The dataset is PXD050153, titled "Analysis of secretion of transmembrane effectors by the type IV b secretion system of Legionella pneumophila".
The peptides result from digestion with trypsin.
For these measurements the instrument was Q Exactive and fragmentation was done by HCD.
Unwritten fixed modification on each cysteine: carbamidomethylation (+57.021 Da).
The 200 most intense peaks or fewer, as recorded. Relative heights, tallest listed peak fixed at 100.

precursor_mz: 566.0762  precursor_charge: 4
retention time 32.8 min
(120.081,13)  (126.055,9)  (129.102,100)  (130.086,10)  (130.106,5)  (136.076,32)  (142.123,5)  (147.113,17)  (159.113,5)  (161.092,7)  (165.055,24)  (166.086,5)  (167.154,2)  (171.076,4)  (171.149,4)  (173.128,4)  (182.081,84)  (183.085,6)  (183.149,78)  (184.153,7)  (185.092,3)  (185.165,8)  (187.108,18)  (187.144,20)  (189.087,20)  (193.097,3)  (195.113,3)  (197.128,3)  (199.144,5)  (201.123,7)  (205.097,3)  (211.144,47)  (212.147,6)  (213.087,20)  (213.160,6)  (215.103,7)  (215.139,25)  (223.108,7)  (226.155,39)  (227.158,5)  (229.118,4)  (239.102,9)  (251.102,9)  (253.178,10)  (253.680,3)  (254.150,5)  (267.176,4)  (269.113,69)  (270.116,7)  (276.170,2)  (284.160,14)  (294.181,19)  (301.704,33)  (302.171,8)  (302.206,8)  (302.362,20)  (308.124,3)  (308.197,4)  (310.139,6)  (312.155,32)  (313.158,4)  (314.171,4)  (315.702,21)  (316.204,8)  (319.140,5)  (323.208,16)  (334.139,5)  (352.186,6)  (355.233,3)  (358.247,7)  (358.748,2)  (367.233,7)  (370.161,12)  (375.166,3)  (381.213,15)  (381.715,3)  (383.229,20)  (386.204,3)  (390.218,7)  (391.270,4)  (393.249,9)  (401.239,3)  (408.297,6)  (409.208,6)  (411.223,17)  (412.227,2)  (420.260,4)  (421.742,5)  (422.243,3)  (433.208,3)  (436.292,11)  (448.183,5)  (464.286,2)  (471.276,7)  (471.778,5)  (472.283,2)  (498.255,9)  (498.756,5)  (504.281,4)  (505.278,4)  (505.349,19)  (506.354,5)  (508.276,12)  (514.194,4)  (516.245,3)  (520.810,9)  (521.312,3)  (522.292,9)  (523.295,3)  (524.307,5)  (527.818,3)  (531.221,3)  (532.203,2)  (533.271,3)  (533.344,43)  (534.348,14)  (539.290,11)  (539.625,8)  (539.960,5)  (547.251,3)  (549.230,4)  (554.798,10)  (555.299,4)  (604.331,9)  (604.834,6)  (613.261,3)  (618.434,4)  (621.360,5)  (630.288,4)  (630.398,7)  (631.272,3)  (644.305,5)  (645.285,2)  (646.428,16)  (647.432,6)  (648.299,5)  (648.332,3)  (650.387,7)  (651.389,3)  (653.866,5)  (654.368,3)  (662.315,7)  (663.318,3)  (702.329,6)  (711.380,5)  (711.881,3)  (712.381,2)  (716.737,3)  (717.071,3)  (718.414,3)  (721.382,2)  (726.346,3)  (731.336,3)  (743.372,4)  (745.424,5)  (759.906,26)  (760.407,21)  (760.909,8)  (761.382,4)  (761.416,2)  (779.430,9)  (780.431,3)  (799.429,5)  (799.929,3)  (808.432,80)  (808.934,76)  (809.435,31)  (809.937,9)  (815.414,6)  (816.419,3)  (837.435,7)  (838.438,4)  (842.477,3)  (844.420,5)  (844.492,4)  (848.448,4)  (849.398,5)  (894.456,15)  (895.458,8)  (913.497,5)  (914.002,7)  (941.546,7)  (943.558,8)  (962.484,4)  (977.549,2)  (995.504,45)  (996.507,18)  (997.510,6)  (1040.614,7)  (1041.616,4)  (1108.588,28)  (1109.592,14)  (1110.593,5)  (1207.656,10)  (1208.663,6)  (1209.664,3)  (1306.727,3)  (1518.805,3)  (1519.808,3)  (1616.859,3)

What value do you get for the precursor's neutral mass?
2260.276 Da, calculated as (m/z − 1.00728) × 4.

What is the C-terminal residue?
Lysine, i.e. K.

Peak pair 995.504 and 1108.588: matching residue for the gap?
The gap equals 113.084 and corresponds to leucine or isoleucine (L/I), which has a residue mass of 113.084.

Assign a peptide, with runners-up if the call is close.
LPPKPLPPDVVITDEKEVFK
Assignment confidence: 99%
Alternative assignments: none found

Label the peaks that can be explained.
- imm(F), 120.08
- y1-H2O, 129.10
- y1-NH3, 130.09
- y1-H2O 13C, 130.11
- y1, 147.11
- a2, 183.15
- a2 13C, 184.15
- y3²⁺, 197.13
- b2, 211.14
- b2 13C, 212.15
- b5²⁺, 267.18
- y2-H2O, 276.17
- y2, 294.18
- b3, 308.20
- int(PPD), 310.14
- int(PDV), 312.16
- int(PDV) 13C, 313.16
- int(DVV), 314.17
- int(PPK), 323.21
- y6-H2O²⁺, 381.21
- y6-H2O²⁺ 13C, 381.72
- y6²⁺, 390.22
- y3, 393.25
- a4, 408.30
- int(PPDV), 409.21
- int(PDVV), 411.22
- int(PDVV) 13C, 412.23
- int(PPKP), 420.26
- b4, 436.29
- y8²⁺, 498.26
- y8²⁺ 13C, 498.76
- y4-H2O, 504.28
- a5, 505.35
- a5 13C, 506.35
- int(PPDVV), 508.28
- y4, 522.29
- y4 13C, 523.30
- int(PDVVI), 524.31
- b10²⁺, 527.82
- b5, 533.34
- b5 13C, 534.35
- y14³⁺, 539.29
- y14³⁺ 13C, 539.63
- y14³⁺ 13C2, 539.96
- y9²⁺, 554.80
- y9²⁺ 13C, 555.30
- y10²⁺, 604.33
- y10²⁺ 13C, 604.83
- a6, 618.43
- int(PPDVVI), 621.36
- int(PPKPLP), 630.40
- b6, 646.43
- b6 13C, 647.43
- y5, 650.39
- y5 13C, 651.39
- y11²⁺, 653.87
- y11²⁺ 13C, 654.37
- y12²⁺, 711.38
- y12²⁺ 13C, 711.88
- y12²⁺ 13C2, 712.38
- y19³⁺, 716.74
- y19³⁺ 13C, 717.07
- y13²⁺, 759.91
- y13²⁺ 13C, 760.41
- y13²⁺ 13C2, 760.91
- y13²⁺ 13C3, 761.42
- y6, 779.43
- y6 13C, 780.43
- y14-H2O²⁺, 799.43
- y14-H2O²⁺ 13C, 799.93
- y14²⁺, 808.43
- y14²⁺ 13C, 808.93
- y14²⁺ 13C2, 809.44
- y14²⁺ 13C3, 809.94
- y7, 894.46
- y7 13C, 895.46
- y16²⁺, 913.50
- y16²⁺ 13C, 914.00
- y17²⁺, 977.55
- y8, 995.50
- y8 13C, 996.51
- y8 13C2, 997.51
- y9, 1108.59
- y9 13C, 1109.59
- y9 13C2, 1110.59
- y10, 1207.66
- y10 13C, 1208.66
- y10 13C2, 1209.66
- y11, 1306.73
- y13, 1518.81
- y13 13C, 1519.81

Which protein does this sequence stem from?
SPOR domain-containing protein (JBJ86_01950, A0AAN5PH53), residues 48 to 67 (not unique: other genes encoding it, 5).

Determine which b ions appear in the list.
b2, b3, b4, b5, b6 and b10.

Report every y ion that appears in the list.
y1, y2, y3, y4, y5, y6, y7, y8, y9, y10, y11, y12, y13, y14, y16, y17 and y19.

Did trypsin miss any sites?
missed=1; after K16.